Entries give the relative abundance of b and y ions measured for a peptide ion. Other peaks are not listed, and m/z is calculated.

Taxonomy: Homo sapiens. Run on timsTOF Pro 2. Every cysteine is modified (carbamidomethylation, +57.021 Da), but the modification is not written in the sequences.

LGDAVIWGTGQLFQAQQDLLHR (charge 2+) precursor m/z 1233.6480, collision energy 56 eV
312.178 28 y2+
357.177 60 b4+
425.262 12 y3+
456.245 48 b5+
538.346 13 y4+
653.373 29 y5+
755.409 100 b7+
909.490 65 y7+
913.478 27 b9+
1098.558 86 b11+
1108.586 17 y9+
1211.642 48 b12+
1255.654 16 y10+
1368.738 37 y11+
1496.797 30 y12+
1553.818 35 y13+
1654.866 30 y14+

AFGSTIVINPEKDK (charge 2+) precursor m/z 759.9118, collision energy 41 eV
219.113 70 b2+
262.140 35 y2+
276.134 37 b3+
464.214 15 b5+
519.277 81 y4+
577.298 29 b6+
616.330 100 y5+
676.366 38 b7+
730.373 27 y6+
843.457 55 y7+
942.525 33 y8+
1000.546 13 b10+
1055.609 33 y9+
1156.657 27 y10+
1243.689 13 y11+
1300.711 35 y12+

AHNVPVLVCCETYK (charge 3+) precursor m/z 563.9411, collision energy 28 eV
209.103 100 b2+
422.215 72 b4+
430.667 72 y6++
540.266 69 y4+
618.336 88 b6+
634.804 75 y10++
700.297 91 y5+
731.420 85 b7+
860.328 16 y6+
959.396 43 y7+
1268.601 35 y10+

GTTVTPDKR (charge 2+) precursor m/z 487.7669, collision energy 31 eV
260.124 27 b3+
303.214 92 y2+
359.193 17 b4+
418.241 31 y3+
515.294 84 y4+
616.341 100 y5+
715.410 31 y6+
816.457 22 y7+

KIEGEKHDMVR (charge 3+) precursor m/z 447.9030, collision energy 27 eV
186.118 48 b3++
329.160 17 y5++
393.208 19 y6++
405.228 26 y3+
428.250 21 b4+
457.729 13 y7++
469.241 9 b8++
486.240 23 y8++
520.255 58 y4+
534.761 17 b9++
550.761 46 y9++
557.293 8 b5+
584.295 14 b10++
607.303 24 y10++
657.314 100 y5+
685.388 9 b6+
785.409 9 y6+
914.451 10 y7+
971.473 23 y8+
1068.514 4 b9+
1100.515 29 y9+